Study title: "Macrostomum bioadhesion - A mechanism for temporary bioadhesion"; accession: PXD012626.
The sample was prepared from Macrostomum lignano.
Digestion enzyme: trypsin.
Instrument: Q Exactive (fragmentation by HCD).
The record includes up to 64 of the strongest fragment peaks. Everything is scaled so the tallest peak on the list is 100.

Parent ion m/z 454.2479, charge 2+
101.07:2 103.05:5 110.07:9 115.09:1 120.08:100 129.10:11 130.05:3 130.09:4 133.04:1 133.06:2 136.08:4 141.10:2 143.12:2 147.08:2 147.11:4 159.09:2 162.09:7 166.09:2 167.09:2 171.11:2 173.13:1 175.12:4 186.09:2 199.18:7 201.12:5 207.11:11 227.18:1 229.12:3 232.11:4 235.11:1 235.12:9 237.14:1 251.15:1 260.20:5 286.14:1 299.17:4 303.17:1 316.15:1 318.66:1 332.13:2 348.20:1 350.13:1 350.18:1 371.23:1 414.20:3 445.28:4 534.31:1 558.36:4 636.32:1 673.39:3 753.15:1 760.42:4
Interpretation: FSDLGQLK (prob. 0.99)
Modified residues: none
Calculated monoisotopic mass: 906.4811 Da
Precursor error: +0.2 ppm
Share of listed intensity explained: 69%
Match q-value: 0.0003
Measured neutral mass: 906.481 Da
Residues whose order the peaks leave open: G5-Q6
Annotated peaks: 101.07 (imm Q) | 120.08 (imm F) | 129.10 (y1-H2O) | 130.09 (y1-NH3) | 143.12 (int(LG-CO)) | 147.11 (y1) | 171.11 (int(LG)) | 186.09 (int(GQ)) | 201.12 (int(DL-CO)) | 207.11 (a2) | 229.12 (int(DL)) | 235.11 (b2) | 260.20 (y2) | 286.14 (int(DLG)) | 299.17 (int(LGQ)) | 316.15 (int(SDL)) | 332.13 (b3-H2O) | 350.13 (b3) | 371.23 (y3-NH3) | 414.20 (int(DLGQ)) | 445.28 (y4) | 558.36 (y5) | 673.39 (y6) | 760.42 (y7)